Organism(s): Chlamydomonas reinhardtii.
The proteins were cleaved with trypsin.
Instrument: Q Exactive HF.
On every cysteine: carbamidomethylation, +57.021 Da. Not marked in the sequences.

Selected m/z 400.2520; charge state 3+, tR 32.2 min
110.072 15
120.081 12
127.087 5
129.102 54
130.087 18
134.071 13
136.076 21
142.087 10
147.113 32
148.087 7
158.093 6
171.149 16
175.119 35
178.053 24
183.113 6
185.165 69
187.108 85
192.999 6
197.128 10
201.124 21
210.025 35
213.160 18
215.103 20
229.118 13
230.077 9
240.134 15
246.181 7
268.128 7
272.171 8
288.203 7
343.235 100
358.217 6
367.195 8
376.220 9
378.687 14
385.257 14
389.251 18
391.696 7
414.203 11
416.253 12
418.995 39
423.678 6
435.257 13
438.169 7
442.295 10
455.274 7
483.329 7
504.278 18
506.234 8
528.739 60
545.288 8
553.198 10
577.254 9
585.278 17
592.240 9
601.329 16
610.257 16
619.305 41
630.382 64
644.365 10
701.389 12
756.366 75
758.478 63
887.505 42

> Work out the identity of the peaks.
147.113 y1
246.181 y2
343.235 y3
630.382 y6
758.478 y7
213.160 b2
129.102 y1-H2O
130.087 y1-NH3
435.257 y8-H2O^2
185.165 a2
416.253 internal KSTV

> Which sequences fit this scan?
IVVEKSTVPVK (prob. 0.99)

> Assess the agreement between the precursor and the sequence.
Using the theoretical m/z of 400.2517, one obtains an error of +0.7 ppm.

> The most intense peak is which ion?
The peak at m/z 343.235 belongs to y3, i.e. the last 3 residues (PVK), charge 1+.